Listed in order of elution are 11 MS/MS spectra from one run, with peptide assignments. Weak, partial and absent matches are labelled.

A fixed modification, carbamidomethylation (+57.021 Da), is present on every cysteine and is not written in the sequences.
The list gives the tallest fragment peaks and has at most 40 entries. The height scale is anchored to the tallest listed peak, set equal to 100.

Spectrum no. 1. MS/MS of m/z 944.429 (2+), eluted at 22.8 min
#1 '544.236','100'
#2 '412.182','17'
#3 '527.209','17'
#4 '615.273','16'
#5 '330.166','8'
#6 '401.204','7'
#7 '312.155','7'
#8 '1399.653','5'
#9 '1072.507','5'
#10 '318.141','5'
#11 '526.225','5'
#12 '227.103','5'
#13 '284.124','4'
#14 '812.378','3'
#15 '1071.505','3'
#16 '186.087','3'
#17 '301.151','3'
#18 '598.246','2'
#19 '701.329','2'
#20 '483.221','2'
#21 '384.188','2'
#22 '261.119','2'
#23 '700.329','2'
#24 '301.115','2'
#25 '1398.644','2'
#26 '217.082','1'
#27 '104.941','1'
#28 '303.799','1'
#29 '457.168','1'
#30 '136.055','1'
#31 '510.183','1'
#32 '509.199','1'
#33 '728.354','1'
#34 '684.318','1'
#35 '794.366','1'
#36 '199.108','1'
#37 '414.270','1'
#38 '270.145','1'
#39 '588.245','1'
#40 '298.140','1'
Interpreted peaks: none made
Proposed peptide: not identified

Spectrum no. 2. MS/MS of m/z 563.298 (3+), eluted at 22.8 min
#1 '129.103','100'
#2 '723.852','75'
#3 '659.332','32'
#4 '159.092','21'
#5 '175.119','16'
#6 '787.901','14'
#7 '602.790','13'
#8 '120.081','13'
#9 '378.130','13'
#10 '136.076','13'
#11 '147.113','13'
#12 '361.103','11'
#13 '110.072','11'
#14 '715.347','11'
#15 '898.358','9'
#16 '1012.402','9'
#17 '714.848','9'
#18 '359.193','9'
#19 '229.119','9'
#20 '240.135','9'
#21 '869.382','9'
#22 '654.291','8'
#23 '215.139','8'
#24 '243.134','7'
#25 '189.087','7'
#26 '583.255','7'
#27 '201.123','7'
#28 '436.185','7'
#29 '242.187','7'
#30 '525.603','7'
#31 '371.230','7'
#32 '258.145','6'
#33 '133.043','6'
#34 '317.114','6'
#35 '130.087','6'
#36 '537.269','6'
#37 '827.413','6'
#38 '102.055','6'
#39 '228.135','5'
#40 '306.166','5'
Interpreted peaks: 175.119 (y1 +R); 537.269 (y8^2); 602.790 (y9^2 +M); 659.332 (y10^2 +L); 723.852 (y11^2 +E); 787.901 (y12^2 +K); 525.603 (y12^3); 242.187 (b2 +LK); 371.230 (b3 +E); 714.848 (y11-H2O^2); 715.347 (y11-NH3^2); 102.055 (immonium E)
Proposed peptide: LKELMLQNEEERR [0.98]
Mods: none
Calculated mass: 1686.8723 Da
Source protein: Myosin-10-like (LOC116307794, A0A6P8J216)

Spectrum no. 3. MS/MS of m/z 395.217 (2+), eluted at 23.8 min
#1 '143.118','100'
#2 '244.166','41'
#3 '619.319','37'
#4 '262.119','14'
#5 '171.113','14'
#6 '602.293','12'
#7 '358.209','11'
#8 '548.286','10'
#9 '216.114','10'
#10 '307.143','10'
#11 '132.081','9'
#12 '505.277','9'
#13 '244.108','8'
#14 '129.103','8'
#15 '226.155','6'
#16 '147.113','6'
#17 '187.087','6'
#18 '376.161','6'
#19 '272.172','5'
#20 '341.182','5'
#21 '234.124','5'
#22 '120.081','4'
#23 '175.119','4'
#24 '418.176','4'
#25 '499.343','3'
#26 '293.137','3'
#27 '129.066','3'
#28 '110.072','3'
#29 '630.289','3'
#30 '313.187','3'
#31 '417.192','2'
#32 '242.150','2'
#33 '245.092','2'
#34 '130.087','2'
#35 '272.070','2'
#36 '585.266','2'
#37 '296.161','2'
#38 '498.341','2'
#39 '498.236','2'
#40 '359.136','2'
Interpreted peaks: 147.113 (y1 +K); 244.166 (y2 +P); 358.209 (y3 +N); 505.277 (y4 +F); 619.319 (y5 +N); 171.113 (b2 +GL); 129.103 (y1-H2O); 130.087 (y1-NH3); 226.155 (y2-H2O); 341.182 (y3-NH3); 602.293 (y5-NH3); 143.118 (a2); 234.124 (int. NF-CO); 262.119 (int. NF); 376.161 (int. NFN); 120.081 (immonium F)
Proposed peptide: GLNFNPK [0.85]
Mods: none
Calculated mass: 788.4181 Da

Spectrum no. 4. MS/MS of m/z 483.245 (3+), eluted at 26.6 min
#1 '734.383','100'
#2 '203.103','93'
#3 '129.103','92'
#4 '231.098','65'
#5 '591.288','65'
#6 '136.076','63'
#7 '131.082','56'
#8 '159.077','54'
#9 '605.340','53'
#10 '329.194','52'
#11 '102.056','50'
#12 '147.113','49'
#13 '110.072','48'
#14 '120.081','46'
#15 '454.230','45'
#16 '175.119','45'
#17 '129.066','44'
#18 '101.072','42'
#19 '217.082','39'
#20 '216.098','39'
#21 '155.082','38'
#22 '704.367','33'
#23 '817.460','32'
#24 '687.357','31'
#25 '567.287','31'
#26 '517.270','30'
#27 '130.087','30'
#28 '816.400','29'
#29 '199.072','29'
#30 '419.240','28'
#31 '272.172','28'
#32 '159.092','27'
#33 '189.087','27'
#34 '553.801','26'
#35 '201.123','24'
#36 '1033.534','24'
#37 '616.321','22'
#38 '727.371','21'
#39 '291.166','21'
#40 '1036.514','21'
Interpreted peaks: 147.113 (y1 +K); 687.357 (y6); 816.400 (y7 +E); 203.103 (b2 +TT); 129.103 (y1-H2O); 130.087 (y1-NH3); 101.072 (immonium Q); 102.056 (immonium E)
Proposed peptide: TTTQSIEVEPNTK [0.65]

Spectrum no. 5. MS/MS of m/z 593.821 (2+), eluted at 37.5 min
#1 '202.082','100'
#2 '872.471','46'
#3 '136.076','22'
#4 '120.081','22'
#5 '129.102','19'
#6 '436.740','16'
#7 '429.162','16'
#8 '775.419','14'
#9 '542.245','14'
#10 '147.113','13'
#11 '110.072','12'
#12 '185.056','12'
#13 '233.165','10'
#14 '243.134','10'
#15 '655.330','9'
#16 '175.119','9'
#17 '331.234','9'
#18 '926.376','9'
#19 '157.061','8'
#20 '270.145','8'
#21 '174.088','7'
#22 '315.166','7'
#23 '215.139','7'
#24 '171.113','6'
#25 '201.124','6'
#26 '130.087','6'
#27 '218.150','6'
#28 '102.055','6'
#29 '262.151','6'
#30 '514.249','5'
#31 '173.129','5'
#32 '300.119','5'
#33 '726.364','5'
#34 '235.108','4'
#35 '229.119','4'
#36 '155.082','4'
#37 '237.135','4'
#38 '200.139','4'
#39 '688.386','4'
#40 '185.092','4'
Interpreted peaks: none made
Proposed peptide: no peptide assigned

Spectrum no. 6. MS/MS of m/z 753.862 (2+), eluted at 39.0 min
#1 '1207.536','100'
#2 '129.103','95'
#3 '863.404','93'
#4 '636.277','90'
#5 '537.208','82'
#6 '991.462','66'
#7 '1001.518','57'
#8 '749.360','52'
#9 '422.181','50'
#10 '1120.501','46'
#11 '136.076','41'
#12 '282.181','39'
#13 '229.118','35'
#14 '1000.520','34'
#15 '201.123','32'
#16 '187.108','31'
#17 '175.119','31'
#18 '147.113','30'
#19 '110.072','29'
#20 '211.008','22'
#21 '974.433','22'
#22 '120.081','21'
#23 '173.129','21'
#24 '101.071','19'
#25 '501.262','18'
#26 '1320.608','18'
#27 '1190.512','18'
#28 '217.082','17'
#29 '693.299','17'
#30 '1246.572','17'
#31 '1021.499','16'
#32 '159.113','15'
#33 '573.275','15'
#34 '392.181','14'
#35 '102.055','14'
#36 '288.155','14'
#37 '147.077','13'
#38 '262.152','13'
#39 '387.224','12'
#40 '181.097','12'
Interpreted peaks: none made
Proposed peptide: none found

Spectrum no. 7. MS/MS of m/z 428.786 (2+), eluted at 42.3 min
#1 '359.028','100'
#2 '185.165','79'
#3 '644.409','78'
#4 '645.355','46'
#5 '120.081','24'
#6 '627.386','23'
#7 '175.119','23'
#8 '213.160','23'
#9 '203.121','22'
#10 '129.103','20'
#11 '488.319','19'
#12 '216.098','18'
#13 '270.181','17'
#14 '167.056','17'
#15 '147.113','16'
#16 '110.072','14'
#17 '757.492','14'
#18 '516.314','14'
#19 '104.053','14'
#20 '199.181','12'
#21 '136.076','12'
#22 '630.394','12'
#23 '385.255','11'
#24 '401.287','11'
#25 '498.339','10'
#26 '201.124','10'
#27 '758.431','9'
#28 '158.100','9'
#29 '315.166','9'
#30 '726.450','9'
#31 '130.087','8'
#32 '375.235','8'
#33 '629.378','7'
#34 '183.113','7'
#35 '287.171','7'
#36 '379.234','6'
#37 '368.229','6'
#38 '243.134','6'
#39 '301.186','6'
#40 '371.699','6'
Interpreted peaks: 175.119 (y1 +R); 375.235 (y3 +IS); 488.319 (y4 +L); 644.409 (y6 +GV); 757.492 (y7 +I); 213.160 (b2 +VI); 270.181 (b3 +G); 627.386 (y6-NH3); 185.165 (a2)
Proposed peptide: VIGVLISR [0.90]
Mods: none
Calculated mass: 855.5542 Da
Source protein: Serine/threonine-protein phosphatase 6 regulatory subunit 3-like (LOC116301048, A0A6P8IGW5)

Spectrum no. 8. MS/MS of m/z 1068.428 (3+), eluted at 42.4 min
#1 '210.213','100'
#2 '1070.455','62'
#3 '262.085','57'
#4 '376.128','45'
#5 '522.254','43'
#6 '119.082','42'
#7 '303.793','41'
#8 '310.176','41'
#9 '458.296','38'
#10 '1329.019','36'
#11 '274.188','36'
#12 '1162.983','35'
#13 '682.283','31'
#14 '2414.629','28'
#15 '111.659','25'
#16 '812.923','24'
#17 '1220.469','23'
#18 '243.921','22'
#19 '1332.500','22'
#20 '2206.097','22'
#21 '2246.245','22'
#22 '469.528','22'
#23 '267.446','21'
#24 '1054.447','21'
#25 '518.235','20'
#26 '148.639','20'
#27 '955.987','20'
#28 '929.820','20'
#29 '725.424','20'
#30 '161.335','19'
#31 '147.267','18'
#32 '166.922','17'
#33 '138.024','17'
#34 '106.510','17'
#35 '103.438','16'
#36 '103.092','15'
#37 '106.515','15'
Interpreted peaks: none made
Proposed peptide: unassigned

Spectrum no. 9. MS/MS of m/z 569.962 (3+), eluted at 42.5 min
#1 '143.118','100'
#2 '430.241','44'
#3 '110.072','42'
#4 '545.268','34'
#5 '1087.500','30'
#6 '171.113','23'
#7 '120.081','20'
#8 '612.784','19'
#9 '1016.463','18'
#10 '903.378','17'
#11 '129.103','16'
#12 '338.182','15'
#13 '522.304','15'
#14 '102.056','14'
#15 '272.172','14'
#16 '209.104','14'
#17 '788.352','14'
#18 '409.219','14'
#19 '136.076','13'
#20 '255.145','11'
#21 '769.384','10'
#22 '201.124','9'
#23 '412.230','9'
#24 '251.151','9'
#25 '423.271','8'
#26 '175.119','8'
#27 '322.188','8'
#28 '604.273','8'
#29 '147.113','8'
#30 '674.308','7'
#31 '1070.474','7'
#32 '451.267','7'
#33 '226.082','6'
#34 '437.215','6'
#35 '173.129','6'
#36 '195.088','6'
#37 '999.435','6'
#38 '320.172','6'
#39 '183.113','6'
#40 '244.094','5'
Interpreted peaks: none made
Proposed peptide: not identified

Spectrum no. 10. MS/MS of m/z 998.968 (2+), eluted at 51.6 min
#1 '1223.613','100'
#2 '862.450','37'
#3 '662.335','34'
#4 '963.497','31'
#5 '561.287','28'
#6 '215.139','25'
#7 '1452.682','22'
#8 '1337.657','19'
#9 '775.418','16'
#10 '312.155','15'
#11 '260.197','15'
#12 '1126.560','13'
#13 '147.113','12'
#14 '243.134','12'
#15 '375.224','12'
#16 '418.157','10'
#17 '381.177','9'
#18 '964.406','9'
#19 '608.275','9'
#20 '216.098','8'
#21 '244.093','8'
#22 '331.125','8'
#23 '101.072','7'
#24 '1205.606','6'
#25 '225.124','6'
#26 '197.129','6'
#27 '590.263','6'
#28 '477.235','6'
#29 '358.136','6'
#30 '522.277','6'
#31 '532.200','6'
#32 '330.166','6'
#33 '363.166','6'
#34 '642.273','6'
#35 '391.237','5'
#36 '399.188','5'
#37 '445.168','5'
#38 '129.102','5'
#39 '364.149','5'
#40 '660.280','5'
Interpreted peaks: none made
Proposed peptide: unassigned

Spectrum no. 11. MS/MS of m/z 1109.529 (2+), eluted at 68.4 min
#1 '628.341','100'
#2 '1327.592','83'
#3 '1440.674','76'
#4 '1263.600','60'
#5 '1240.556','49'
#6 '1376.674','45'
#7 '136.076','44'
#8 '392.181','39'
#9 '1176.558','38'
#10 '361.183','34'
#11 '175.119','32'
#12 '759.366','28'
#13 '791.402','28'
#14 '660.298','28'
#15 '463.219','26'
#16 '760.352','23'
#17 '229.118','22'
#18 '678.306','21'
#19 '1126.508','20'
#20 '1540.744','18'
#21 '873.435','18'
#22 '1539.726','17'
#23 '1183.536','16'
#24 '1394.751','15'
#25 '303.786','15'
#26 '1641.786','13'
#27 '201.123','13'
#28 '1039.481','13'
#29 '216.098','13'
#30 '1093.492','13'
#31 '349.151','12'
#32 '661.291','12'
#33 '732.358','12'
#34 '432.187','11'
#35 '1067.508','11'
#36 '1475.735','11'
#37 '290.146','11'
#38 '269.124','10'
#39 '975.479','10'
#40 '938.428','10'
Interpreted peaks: none made
Proposed peptide: unknown

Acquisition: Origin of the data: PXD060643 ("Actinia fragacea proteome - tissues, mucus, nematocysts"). Species of origin: Actinia fragacea. Sample conditions: extract: SDT buffer protein extract, trypsin digest. The sample was digested using trypsin. Spectra were acquired by HCD fragmentation; the instrument was Q Exactive HF.